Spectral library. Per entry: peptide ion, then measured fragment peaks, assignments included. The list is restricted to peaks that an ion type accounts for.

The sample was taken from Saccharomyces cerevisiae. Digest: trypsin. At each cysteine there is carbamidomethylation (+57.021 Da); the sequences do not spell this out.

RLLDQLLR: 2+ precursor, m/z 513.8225
112.087 62 (Imm-R-NH3),
157.108 97 (y1-H2O),
158.092 77 (y1-NH3),
175.119 438 (y1),
199.181 31 (internal LL-CO),
227.175 26 (internal LL),
242.150 46 (internal QL),
242.195 17 (a2),
253.166 75 (b2-NH3),
270.192 47 (b2),
271.177 120 (y2-NH3),
288.202 30 (y2),
355.281 91 (a3),
357.179 28 (internal LDQ),
366.250 34 (b3-NH3),
383.277 160 (b3),
384.264 29 (y3-NH3),
401.287 145 (y3),
481.277 150 (b4-NH3),
498.304 884 (b4),
504.820 41 (precursor-H2O++),
505.312 504 (precursor-NH3++),
529.346 1000 (y4),
598.364 81 (a5),
626.363 38 (b5),
627.348 58 (y5-NH3),
644.372 342 (y5),
711.451 99 (a6),
722.416 57 (b6-NH3),
739.447 362 (b6),
757.457 161 (y6),
824.535 157 (a7),
852.531 153 (b7),
870.540 160 (y7)
Posterior probability: 0.99